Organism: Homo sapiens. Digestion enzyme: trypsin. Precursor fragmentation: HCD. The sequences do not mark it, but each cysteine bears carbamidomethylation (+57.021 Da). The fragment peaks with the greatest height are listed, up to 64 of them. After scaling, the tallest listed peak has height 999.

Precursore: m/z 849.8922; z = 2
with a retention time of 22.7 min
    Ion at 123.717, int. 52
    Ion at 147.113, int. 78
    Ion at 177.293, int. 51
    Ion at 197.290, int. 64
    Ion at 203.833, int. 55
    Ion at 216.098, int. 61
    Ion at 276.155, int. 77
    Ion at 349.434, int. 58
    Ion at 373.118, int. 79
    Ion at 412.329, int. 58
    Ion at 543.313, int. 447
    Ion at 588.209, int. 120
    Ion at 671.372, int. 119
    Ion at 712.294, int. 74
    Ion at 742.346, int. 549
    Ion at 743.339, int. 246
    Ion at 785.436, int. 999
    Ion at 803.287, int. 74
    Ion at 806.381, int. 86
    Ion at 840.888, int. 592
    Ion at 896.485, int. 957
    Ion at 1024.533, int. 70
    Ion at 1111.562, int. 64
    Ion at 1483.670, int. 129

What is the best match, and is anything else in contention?
QSPDCSQPQGAPAVEK
Assignment confidence: 99%
Other candidates: none in contention

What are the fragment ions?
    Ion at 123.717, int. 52 ?
    Ion at 147.113, int. 78 y1+
    Ion at 177.293, int. 51 ?
    Ion at 197.290, int. 64 ?
    Ion at 203.833, int. 55 ?
    Ion at 216.098, int. 61 b2+
    Ion at 276.155, int. 77 y2+
    Ion at 349.434, int. 58 ?
    Ion at 373.118, int. 79 int(PDC)
    Ion at 412.329, int. 58 ?
    Ion at 543.313, int. 447 y5+
    Ion at 588.209, int. 120 b5+
    Ion at 671.372, int. 119 y7+
    Ion at 712.294, int. 74 ?
    Ion at 742.346, int. 549 y14++
    Ion at 743.339, int. 246 ?
    Ion at 785.436, int. 999 ?
    Ion at 803.287, int. 74 ?
    Ion at 806.381, int. 86 ?
    Ion at 840.888, int. 592 parent-H2O++
    Ion at 896.485, int. 957 y9+
    Ion at 1024.533, int. 70 y10+
    Ion at 1111.562, int. 64 y11+
    Ion at 1483.670, int. 129 y14+

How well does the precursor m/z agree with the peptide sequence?
The error is +1.1 ppm relative to the theoretical m/z of 849.8912.

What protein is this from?
Zinc finger protein 445 (ZNF445, P59923), residues 664 to 679.